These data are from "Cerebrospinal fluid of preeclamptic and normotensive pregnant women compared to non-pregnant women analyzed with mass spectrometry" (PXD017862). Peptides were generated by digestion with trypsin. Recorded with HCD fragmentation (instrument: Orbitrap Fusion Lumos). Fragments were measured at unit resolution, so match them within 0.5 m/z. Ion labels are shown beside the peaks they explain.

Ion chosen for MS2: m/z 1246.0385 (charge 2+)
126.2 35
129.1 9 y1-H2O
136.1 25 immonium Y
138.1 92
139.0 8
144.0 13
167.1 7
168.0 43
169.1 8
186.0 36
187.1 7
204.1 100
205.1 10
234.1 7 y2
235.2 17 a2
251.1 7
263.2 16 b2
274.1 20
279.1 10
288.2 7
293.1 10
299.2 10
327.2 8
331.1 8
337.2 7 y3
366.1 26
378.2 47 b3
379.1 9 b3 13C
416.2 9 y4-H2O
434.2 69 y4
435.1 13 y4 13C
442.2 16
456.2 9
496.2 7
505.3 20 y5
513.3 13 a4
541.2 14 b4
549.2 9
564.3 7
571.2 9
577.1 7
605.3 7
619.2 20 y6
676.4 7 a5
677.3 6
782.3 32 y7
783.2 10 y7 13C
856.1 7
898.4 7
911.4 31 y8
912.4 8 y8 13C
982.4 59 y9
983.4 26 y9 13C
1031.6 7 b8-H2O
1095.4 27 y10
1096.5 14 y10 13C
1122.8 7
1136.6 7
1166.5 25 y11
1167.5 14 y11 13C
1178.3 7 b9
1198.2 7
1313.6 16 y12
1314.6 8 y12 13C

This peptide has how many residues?
It has 21 residues.

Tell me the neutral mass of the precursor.
It comes to 2490.062 Da, via (m/z − 1.00728) × 2.

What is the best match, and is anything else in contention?
VYDYYETDEFAIAEYNAPCSK (confidence 0.99)

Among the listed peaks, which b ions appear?
b2, b3, b4 and b9.

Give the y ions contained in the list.
y2, y3, y4, y5, y6, y7, y8, y9, y10, y11 and y12.